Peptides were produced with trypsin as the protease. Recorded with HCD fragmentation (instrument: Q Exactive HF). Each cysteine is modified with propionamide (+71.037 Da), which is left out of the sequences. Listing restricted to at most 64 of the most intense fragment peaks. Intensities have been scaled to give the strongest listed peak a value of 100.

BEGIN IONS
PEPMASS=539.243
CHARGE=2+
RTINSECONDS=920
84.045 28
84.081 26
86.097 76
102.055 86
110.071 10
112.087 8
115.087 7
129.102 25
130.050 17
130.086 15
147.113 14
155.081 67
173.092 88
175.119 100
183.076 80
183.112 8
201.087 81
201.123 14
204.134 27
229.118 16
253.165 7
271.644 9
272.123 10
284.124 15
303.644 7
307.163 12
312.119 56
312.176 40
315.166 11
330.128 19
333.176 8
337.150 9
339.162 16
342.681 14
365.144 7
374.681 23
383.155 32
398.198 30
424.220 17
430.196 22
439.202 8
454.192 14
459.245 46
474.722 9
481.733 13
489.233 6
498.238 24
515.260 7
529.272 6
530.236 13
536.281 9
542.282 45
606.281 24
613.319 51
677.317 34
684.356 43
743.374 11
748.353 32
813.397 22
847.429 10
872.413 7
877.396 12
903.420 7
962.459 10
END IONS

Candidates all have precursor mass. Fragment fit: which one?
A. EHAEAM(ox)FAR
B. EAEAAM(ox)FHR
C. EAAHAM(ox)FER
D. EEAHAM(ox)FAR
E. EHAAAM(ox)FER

Best fit: B
The b and y ions that match come to 2 for A, 14 for B, 6 for C, 5 for D and 2 for E.

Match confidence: high, 99%
Identified fragments: 175.119 is y1; 312.176 is y2; 459.245 is y3; 606.281 is y4; 303.644 is y4^2+; 677.317 is y5; 339.162 is y5^2+; 748.353 is y6; 374.681 is y6^2+; 877.396 is y7; 439.202 is y7^2+; 474.722 is y8^2+; 201.087 is b2; 330.128 is b3; 542.282 is y4-64; 271.644 is y4-64^2+; 613.319 is y5-64; 307.163 is y5-64^2+; 684.356 is y6-64; 342.681 is y6-64^2+; 813.397 is y7-64; 430.196 is y7-18^2+; 183.076 is b2-18; 312.119 is b3-18; 383.155 is b4-18; 454.192 is b5-18; 102.055 is a1; 173.092 is a2; 530.236 is prec-18^2+; 272.123 is int. AEA; 84.045 is Imm-E-18; 110.071 is Imm-H; 112.087 is Imm-R-17